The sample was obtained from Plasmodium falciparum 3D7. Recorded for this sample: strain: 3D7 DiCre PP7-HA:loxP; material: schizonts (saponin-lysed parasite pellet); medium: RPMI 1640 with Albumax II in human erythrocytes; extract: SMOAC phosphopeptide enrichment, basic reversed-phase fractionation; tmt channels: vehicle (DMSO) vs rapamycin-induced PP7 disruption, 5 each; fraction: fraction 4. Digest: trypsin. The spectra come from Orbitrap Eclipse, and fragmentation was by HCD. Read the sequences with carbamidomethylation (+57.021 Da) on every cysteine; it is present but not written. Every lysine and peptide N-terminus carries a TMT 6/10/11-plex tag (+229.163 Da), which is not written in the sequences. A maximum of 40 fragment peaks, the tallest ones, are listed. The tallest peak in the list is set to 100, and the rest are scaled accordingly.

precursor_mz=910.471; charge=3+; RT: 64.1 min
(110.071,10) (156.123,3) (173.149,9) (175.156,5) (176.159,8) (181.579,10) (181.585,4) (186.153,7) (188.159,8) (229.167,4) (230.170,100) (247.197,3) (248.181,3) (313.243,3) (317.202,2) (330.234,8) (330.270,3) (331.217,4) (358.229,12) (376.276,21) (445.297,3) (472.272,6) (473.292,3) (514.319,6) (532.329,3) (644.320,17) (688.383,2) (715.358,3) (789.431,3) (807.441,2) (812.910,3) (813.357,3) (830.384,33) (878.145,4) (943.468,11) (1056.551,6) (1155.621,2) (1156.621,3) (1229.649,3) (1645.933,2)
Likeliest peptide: QNGDADIIVTNKDEQSS(ph)K [0.75]; QNGDADIIVTNKDEQS(ph)SK [0.15]
Too few site-determining ions to place the modification firmly.
Protein: RNA helicase (PF3D7_1459000, Q8IKP1); Protein positions: 16-33; Taxon: Plasmodium falciparum; Neutral mass: 2728.391 Da
Marked peaks for the leading candidate: {"cleaved tag": 230.170, "a1": 330.234, "b1": 358.229, "y1": 376.276, "y2-H3PO4": 445.297, "b2": 472.272, "y3-H3PO4": 532.329, "b4": 644.320, "y8-H3PO4++": 688.383, "b5": 715.358, "y5-H3PO4": 789.431, "b6-NH3": 813.357, "b6": 830.384, "b7": 943.468, "b8": 1056.551, "b9": 1155.621, "b9 iso1": 1156.621}